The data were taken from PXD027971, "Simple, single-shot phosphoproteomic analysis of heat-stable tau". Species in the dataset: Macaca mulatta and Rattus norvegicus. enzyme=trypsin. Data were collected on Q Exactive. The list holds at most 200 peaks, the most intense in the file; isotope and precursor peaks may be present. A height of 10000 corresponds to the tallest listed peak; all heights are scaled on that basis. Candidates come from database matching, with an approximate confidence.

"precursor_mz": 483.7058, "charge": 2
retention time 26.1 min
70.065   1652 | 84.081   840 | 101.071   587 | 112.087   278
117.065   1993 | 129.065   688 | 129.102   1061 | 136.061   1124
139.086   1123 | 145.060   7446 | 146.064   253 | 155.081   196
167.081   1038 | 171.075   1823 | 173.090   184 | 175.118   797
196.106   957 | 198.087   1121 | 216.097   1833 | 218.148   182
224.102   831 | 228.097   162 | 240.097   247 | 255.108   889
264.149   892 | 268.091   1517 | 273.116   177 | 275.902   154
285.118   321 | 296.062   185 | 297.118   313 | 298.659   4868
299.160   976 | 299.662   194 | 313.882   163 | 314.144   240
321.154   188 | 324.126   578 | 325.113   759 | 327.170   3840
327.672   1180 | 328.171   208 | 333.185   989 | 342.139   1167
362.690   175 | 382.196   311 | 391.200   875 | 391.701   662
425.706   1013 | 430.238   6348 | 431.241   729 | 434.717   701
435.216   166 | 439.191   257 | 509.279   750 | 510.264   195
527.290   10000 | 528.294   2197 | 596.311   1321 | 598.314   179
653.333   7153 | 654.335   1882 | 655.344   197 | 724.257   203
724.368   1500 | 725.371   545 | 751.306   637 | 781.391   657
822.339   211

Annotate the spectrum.
* 527.290 = y5
* 145.060 = b2
* 653.333 = y7-H3PO4
* 430.238 = y4
* 298.659 = y6-H3PO4 2+
* 327.170 = y7-H3PO4 2+
* 528.294 = y5 13C
* 117.065 = a2
* 654.335 = y7-H3PO4 13C
* 216.097 = b3
* 70.065 = P immonium
* 724.368 = y8-H3PO4
* 596.311 = y6-H3PO4
* 327.672 = y7-H3PO4 2+ 13C
* 342.139 = b5-H3PO4
* 198.087 = b3-H2O
* 333.185 = y3
* 299.160 = y6-H3PO4 2+ 13C
* 264.149 = y5 2+
* 255.108 = b4-H2O
* 391.200 = y9-H3PO4 2+
* 175.118 = y1
* 509.279 = y5-H2O
* 431.241 = y4 13C
* 434.717 = precursor-H3PO4 2+
* 129.065 = int. GA
* 391.701 = y9-H3PO4 2+ 13C
* 781.391 = y9-H3PO4
* 751.306 = y7
* 101.071 = int. GA-CO
* 725.371 = y8-H3PO4 13C
* 112.087 = R-NH3 immonium
* 439.191 = b6-H3PO4
* 146.064 = b2 13C
* 822.339 = y8
* 328.171 = y7-H3PO4 2+ 13C2
* 655.344 = y7-H3PO4 13C2
* 155.081 = int. PG
* 510.264 = y5-NH3
* 299.662 = y6-H3PO4 2+ 13C2
* 296.062 = int. AGS[+79.9663]
* 273.116 = b4
* 362.690 = y8-H3PO4 2+
* 435.216 = precursor-H3PO4 2+ 13C

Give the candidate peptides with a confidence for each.
SGAGS[+79.9663]PPGTR [near certain]